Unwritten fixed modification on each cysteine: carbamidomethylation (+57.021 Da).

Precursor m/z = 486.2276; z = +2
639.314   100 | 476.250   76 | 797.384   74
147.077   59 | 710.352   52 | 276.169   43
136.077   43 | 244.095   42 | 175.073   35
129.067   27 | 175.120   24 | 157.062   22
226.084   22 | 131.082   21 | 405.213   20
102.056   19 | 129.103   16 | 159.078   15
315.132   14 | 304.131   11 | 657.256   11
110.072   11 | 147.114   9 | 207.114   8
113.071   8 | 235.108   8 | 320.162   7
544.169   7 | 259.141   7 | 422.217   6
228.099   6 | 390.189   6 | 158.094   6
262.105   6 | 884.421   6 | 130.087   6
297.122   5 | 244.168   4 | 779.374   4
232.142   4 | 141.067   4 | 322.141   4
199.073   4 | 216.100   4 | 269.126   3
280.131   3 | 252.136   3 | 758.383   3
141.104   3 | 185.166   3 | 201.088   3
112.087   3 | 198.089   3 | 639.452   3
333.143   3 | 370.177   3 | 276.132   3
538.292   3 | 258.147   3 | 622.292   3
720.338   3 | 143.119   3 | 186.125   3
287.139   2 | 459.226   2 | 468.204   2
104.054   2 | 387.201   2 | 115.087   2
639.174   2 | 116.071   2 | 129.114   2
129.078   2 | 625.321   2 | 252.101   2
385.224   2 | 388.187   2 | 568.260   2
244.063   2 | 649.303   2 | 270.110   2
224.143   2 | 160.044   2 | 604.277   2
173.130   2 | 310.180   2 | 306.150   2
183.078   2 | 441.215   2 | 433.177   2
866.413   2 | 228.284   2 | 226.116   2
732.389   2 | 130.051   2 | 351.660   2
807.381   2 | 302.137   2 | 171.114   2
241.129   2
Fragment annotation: 175.120 (y_1), 276.169 (y_2), 405.213 (y_3), 476.250 (y_4), 639.314 (y_5), 320.162 (y_5^2), 710.352 (y_6), 797.384 (y_7), 884.421 (y_8), 175.073 (b_2), 262.105 (b_3), 333.143 (b_4), 158.094 (y_1-17), 259.141 (y_2-17), 387.201 (y_3-18), 388.187 (y_3-17), 459.226 (y_4-17), 622.292 (y_5-17), 779.374 (y_7-18), 390.189 (y_7-18^2), 866.413 (y_8-18), 157.062 (b_2-18), 244.095 (b_3-18), 315.132 (b_4-18), 147.077 (a_2), 131.082 (SA-28 internal), 141.067 (SA-18 internal), 159.078 (SA internal), 183.078 (AE-18 internal), 201.088 (AE internal), 207.114 (AY-28 internal), 235.108 (AY internal), 302.137 (AET internal), 304.131 (SAY-18 internal), 322.141 (SAY internal), 102.056 (imm(E)), 112.087 (imm(R-17)), 129.114 (imm(R)), 136.077 (imm(Y))
Possible identities:
* SSSAYAETR 99%
PTMs: none | Chemical formula: C39H62N12O17 | Theoretical neutral mass: 970.4356 Da | Mass error: +5.2 ppm | Share of listed intensity explained: 75% | Bond coverage: 8 of 8 | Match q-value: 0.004 | Measured neutral mass: 970.441 Da | Order not shown by the fragments: none

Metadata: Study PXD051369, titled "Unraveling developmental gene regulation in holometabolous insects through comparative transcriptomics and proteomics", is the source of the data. Sample source (organism): Bombyx mori. Sample conditions: material: whole animal; time: egg, freshly laid (white); stage: egg. The proteins had been digested by trypsin. Mass spectrometer: Orbitrap Exploris 480. Fragmentation method: HCD.